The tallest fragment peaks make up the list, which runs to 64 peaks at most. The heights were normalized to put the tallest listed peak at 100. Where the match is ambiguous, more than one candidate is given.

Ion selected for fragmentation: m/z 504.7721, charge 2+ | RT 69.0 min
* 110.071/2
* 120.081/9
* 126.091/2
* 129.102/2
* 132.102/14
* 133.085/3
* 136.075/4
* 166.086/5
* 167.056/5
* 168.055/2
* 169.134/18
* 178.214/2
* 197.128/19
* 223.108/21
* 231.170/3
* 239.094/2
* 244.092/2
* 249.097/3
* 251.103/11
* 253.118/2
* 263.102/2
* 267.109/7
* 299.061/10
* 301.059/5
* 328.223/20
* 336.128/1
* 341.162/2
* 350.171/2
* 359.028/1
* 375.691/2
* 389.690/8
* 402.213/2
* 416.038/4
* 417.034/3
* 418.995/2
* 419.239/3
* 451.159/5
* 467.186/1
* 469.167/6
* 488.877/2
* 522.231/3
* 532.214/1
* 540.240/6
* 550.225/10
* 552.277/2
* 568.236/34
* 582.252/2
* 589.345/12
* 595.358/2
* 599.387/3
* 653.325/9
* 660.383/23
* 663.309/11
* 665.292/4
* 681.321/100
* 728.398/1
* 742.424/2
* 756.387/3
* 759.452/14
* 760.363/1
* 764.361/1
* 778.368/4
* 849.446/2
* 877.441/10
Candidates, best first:
#1 EHSDVLPVL, probability 0.99
Modifications: none | Molecular formula: C45H73N11O15 | Calculated monoisotopic mass: 1007.5288 Da | Share of listed intensity explained: 62% | Bonds covered: 6 of 8 | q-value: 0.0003 | Species: Homo sapiens | Order taken from the database: E1-H2, S3-D4
Explained peaks: 132.10 [y_1]; 231.17 [y_2]; 328.22 [y_3]; 267.11 [b_2]; 469.17 [b_4]; 568.24 [b_5]; 681.32 [b_6]; 341.16 [b_6^2]; 778.37 [b_7]; 389.69 [b_7^2]; 877.44 [b_8]; 249.10 [b_2-H2O]; 336.13 [b_3-H2O]; 451.16 [b_4-H2O]; 550.23 [b_5-H2O]; 663.31 [b_6-H2O]; 760.36 [b_7-H2O]; 540.24 [a_5]; 653.33 [a_6]; 849.45 [a_8]; 169.13 [internal PV-CO]; 197.13 [internal PV]; 110.07 [immonium H]

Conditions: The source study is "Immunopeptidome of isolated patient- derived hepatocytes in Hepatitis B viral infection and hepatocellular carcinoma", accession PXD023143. The specimen is from Homo sapiens. A protease was not used on the sample before the peptides were measured. Fragmentation: HCD; instrument: Orbitrap Fusion Lumos.